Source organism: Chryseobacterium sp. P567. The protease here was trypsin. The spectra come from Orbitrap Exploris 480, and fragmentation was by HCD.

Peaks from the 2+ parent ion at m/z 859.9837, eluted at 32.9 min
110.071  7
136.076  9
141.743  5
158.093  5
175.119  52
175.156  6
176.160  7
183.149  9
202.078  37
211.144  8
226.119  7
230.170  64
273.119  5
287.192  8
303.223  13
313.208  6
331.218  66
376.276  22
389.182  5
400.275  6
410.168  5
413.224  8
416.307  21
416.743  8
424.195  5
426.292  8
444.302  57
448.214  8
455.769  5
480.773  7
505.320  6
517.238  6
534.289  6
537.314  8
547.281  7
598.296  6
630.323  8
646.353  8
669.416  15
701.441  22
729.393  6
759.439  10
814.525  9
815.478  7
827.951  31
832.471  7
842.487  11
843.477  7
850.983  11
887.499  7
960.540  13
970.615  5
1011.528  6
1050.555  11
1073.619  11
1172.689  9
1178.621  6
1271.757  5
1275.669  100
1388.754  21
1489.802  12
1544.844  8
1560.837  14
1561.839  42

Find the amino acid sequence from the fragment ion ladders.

Precursor m/z 859.9837, charge 2+, neutral mass 1717.953 Da.

From a start of water plus a proton (19.018), the y ions read from the C-terminal end:
y1 175.119: +156.101 = R
y ion 448.214: +273.095 = a gap consistent with C(+57.02) + L/I, or S + W
y ion 547.281: +99.067 = V
y ion 646.353: +99.072 = V
y ion 759.439: +113.086 = L/I
y ion 887.499: +128.060 = Q
y ion 1050.555: +163.056 = Y
y ion 1178.621: +128.066 = Q
y ion 1275.669: +97.048 = P
y ion 1388.754: +113.085 = L/I
Step from the last y ion to MH+: 330.21 = T with the terminal +229.16

Series: b; read from: N-terminus; start: a proton (1.007):
b1 331.218: +330.211 = T with the terminal +229.16
b2 444.302: +113.084 = L/I
b4 669.416: +225.114 = a gap consistent with P + Q
b5 832.471: +163.055 = Y
b6 960.540: +128.069 = Q
b7 1073.619: +113.079 = L/I
b8 1172.689: +99.070 = V
b9 1271.757: +99.068 = V
b ion 1544.844: +273.087 = a gap (residues unknown)
Gap between the last b ion and the whole peptide (MH+, less water): 156.11 = R

What the steps support is [+229.1629]-TLPQYQLVV{273.087}R; they leave the rest open. Read L as L or I.

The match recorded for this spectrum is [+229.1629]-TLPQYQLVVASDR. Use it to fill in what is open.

273.087 Da is ASD, whose residues add up to 273.096.
The peptide's calculated mass is 1717.957 Da.

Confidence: 0.99
Identified fragments:
y11 1275.669
b1 331.218
intact tag 230.170
b2 444.302
y1 175.119
a2 416.307
y12 1388.754
b4 669.416
b6 960.540
a1 303.223
b7 1073.619
p-H2O++ 850.983
y9 1050.555
y7 759.439
immonium Y 136.076
b8 1172.689
int. LP-CO 183.149
y6 646.353
int. LP 211.144
b2-H2O 426.292
y4 448.214
b12 1544.844
int. PQYQL 630.323
y5 547.281
y8 887.499
int. PQ 226.119
b5 832.471
int. PQYQLV 729.393
y10 1178.621
int. PQYQ 517.238
y2-NH3 273.119
y1-NH3 158.093
b9 1271.757
int. PQY 389.182